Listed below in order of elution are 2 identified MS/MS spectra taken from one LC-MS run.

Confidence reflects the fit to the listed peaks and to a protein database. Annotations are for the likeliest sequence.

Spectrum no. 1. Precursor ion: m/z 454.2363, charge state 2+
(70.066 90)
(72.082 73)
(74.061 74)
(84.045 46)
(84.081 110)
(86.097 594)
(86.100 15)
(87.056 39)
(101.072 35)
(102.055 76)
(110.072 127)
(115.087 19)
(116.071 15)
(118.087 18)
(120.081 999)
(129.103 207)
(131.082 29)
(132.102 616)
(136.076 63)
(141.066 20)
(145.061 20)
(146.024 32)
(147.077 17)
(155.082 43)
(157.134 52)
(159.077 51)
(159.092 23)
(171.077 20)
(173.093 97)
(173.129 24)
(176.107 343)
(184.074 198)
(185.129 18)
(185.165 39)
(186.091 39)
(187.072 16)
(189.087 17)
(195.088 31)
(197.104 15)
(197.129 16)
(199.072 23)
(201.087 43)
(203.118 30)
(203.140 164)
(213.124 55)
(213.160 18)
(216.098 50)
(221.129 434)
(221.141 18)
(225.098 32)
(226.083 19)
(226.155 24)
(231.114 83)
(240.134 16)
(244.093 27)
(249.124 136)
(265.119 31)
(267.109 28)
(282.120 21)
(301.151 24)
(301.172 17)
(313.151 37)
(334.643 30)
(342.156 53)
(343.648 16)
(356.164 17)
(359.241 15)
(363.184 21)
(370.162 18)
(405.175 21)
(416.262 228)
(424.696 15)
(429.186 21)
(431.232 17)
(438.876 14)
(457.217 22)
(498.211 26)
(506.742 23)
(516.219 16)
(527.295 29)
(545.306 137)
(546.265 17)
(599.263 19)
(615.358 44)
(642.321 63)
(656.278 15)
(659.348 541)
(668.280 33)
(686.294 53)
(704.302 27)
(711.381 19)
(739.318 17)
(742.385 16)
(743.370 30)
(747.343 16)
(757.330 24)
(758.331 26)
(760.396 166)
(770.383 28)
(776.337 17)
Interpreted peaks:
132.102 → y1 +L
203.140 → y2 +A
359.241 → y3 +R
416.262 → y4 +G
545.306 → y5 +E
659.348 → y6 +N
760.396 → y7 +T
249.124 → b2 +FT
185.129 → y2-H2O
527.295 → y5-H2O
642.321 → y6-NH3
742.385 → y7-H2O
743.370 → y7-NH3
231.114 → b2-H2O
221.129 → a2
159.077 → int EG-CO
187.072 → int EG
216.098 → int TN
226.083 → int NE-H2O
244.093 → int NE
457.217 → int NEGR
74.061 → imm T
84.045 → imm E-H2O
86.097 → imm L/I
87.056 → imm N
102.055 → imm E
120.081 → imm F
Interpretation: FTNEGRAL
Certainty: very strong
Runners-up: none
Chemical formula: C39H62N12O13

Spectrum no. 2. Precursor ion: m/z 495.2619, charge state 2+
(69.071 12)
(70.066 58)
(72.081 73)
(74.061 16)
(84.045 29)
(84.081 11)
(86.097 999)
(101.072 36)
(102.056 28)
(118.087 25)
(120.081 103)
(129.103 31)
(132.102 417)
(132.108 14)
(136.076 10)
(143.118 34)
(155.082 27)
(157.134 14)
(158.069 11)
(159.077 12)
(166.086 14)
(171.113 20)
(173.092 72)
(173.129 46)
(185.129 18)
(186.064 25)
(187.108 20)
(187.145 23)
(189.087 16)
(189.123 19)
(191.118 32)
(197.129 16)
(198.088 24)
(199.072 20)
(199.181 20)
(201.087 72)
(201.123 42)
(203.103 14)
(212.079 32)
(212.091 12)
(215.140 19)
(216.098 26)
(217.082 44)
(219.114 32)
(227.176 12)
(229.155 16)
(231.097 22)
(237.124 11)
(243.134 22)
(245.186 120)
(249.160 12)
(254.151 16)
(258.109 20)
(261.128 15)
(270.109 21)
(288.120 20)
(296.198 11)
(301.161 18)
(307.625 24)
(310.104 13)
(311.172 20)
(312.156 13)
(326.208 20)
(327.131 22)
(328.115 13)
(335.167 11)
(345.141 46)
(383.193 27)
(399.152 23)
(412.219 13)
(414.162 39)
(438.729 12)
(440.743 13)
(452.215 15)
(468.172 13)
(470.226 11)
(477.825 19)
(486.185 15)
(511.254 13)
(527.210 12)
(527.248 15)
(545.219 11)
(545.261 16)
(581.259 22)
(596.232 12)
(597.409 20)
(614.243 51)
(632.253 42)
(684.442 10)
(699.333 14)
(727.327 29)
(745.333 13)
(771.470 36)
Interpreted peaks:
132.102 → y1 +L
245.186 → y2 +I
201.087 → b2 +AE
288.120 → b3 +S
545.219 → b5 +EQ
632.253 → b6 +S
745.333 → b7 +L
227.176 → y2-H2O
270.109 → b3-H2O
399.152 → b4-H2O
527.210 → b5-H2O
614.243 → b6-H2O
727.327 → b7-H2O
173.092 → a2
173.129 → int SL-CO
189.087 → int ES-CO
198.088 → int QS-H2O
199.072 → int ES-H2O
201.123 → int SL
216.098 → int QS
217.082 → int ES
258.109 → int EQ
327.131 → int SEQ-H2O
345.141 → int SEQ
84.045 → imm E-H2O
86.097 → imm L/I
101.072 → imm Q
102.056 → imm E
Interpretation: AESEQSLIL
Certainty: strong
Runners-up: none
Chemical formula: C42H72N10O17

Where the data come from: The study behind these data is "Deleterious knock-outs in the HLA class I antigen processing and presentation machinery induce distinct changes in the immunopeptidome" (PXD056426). Sampled organism(s): Homo sapiens. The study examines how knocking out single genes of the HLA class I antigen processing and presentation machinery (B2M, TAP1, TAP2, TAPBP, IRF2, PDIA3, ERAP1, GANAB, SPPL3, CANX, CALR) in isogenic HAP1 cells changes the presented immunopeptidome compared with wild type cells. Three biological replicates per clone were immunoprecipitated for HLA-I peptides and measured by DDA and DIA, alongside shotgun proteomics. Note that the peptides were measured with no protease digestion. The peptide ions were fragmented by HCD; the mass spectrometer was Q Exactive HF.